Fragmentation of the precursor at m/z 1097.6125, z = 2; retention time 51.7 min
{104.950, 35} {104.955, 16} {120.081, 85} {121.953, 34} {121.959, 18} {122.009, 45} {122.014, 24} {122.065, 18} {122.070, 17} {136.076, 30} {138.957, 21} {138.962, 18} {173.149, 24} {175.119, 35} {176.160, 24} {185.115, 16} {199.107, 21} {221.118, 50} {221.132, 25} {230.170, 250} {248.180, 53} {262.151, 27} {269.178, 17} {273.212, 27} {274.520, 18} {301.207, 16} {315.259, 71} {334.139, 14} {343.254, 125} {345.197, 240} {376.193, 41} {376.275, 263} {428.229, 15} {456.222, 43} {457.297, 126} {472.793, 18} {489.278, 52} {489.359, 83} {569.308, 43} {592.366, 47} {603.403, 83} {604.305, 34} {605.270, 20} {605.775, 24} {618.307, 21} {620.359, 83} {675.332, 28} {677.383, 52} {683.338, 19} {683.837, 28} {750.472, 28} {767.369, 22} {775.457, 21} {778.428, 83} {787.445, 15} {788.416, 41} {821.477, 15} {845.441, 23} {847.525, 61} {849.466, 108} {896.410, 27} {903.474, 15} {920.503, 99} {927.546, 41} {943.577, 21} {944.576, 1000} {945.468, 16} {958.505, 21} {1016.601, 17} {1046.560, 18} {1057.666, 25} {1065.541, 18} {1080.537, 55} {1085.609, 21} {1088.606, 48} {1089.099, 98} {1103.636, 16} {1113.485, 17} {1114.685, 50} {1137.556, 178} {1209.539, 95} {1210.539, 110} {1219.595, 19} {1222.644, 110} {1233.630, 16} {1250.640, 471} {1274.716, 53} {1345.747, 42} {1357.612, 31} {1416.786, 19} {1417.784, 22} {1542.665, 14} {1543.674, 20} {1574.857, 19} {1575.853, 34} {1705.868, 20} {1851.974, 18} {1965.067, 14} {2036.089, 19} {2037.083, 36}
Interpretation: [TMT6plex]-LNYGTAAC[Carbamidomethyl]GIPPFNLK[TMT6plex]
Match probability: 0.99
Mods: a TMT 6/10/11-plex tag on the N-terminus, carbamidomethylation on C8 and a TMT 6/10/11-plex tag on K16 | Bond coverage: 15 of 15 | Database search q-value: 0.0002
Marked peaks:
  944.576 y6
  1250.640 b10
  376.275 y1
  230.170 tag ion
  1137.556 b9
  457.297 b2
  343.254 b1
  1222.644 a10
  849.466 b6
  920.503 b7
  1089.099 prec-NH3^2
  120.081 immonium F
  603.403 y3
  620.359 b3
  489.359 y2
  778.428 b5
  315.259 a1
  847.525 y5
  1080.537 b8
  1274.716 y9
  677.383 b4
  1114.685 y8
  1088.606 prec-H2O^2
  592.366 a3
  456.222 int. PPFN
  569.308 int. PPFNL
  1345.747 y10
  927.546 y6-NH3
  1575.853 y13+i
  136.076 immonium Y
  750.472 y4
  1057.666 y7
  1417.784 y11+i
  1705.868 b14
  1574.857 y13
  1416.786 y11
  1851.974 y15
  903.474 b7-NH3
  821.477 a6

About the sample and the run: The material is from Oceanidesulfovibrio marinus. The sample: run type: fraction series; strain: CS1; material: cells. The digest was prepared with trypsin. The mass spectrometer used was Q Exactive Plus, with HCD as the fragmentation method.